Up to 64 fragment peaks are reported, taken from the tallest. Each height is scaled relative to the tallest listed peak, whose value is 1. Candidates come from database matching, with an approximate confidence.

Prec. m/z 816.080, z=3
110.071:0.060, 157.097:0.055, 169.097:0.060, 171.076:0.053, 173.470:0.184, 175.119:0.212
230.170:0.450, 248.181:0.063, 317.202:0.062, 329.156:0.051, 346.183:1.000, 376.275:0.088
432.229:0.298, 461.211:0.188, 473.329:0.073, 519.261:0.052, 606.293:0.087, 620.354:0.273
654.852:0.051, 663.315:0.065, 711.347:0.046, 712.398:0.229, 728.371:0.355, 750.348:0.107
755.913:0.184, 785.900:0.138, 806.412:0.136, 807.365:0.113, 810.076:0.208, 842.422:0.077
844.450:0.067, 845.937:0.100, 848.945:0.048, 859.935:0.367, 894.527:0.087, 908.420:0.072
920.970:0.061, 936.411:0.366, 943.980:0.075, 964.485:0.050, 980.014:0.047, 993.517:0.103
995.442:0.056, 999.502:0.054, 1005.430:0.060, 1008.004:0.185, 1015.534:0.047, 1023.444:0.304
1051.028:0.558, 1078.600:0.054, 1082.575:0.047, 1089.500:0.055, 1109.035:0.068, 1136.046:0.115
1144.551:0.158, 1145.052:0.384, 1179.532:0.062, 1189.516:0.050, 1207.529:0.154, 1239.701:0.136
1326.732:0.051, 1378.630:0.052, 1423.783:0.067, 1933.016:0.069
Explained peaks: 169.097 (int. PA), 175.119 (y1+), 230.170 (intact tag), 317.202 (b1+), 329.156 (y3-NH3+), 346.183 (y3+), 432.229 (b2+), 461.211 (y4+), 519.261 (b3+), 606.293 (b4+), 620.354 (y10++), 663.315 (b5+), 711.347 (y7-NH3+), 712.398 (y12++), 728.371 (y7+), 750.348 (b6+), 755.913 (y13++), 807.365 (b7+), 810.076 (prec-H2O+++), 848.945 (y15++), 859.935 (b14++), 908.420 (a8+), 920.970 (y17++), 936.411 (b8+), 943.980 (b16++), 964.485 (y18++), 993.517 (b17++), 995.442 (a9+), 1005.430 (b9-H2O+), 1008.004 (y19++), 1023.444 (b9+), 1051.028 (b18++), 1179.532 (a11+), 1189.516 (b11-H2O+), 1207.529 (b11+), 1239.701 (y10+), 1326.732 (y11+), 1423.783 (y12+)
Proposed peptides:
1. (tmt)-SDSSGSGESPSPGK(tmt)PAVN(deam)GNR [99%]
PTMs: a TMT 6/10/11-plex tag on the N-terminus, a TMT 6/10/11-plex tag on K14 and deamidation on N18
Molecular formula: C94[13C]8H166N28[15N]2O39
Calculated monoisotopic mass: 2445.2138 Da
Share of listed intensity explained: 74%
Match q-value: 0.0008
From protein: Uncharacterized protein (CTHT_0025420, G0S5Z0)
Location: 1042-1062
Order not shown by the fragments: P12-K14, P15-A16, G19-N20

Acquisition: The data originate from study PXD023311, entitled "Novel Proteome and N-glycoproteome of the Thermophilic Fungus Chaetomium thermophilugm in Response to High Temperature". Material from Thermochaetoides thermophila was analysed. Proteolysis: trypsin. The mass spectrometer used was Q Exactive Plus, with HCD as the fragmentation method.